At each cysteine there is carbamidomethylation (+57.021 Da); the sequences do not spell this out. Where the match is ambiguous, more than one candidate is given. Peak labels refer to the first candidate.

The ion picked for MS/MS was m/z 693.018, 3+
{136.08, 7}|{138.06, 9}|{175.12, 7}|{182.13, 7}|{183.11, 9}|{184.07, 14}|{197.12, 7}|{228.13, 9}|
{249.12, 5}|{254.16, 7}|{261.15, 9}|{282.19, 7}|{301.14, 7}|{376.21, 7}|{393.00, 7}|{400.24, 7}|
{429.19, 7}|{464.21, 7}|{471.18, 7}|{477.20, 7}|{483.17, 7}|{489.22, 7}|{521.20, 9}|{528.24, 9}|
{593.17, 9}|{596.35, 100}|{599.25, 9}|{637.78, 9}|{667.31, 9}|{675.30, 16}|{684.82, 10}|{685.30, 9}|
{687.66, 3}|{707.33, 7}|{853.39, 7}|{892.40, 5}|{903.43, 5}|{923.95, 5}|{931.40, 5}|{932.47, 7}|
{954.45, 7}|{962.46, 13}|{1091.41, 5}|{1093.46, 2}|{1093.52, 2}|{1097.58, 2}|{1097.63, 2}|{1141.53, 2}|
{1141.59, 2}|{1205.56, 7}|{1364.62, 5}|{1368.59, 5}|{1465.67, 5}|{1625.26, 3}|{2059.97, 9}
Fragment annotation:
y1+ 175.12
y3+ 400.24
y5+ 596.35
b2+ 261.15
b8+ 962.46
b10+ 1205.56
b11+ 1368.59
y9-H2O+ 1097.58
imm. Y 136.08
Sequence: IFELMDNVDQYIPVPQR (prob. 0.90)
Calculated monoisotopic mass: 2076.0350 Da
Bonds covered: 7 of 16
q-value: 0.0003
Neutral mass: 2076.032 Da
Stretches of unproven order: I1-F2, E3-V8, D9-Q10, P13-V14, P15-Q16

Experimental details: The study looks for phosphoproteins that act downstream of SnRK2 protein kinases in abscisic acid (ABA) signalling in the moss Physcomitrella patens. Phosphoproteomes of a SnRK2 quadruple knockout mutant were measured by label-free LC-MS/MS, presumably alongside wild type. Conditions of this sample: organism: Physcomitrella patens. Digestion: trypsin. MS used: TripleTOF 5600.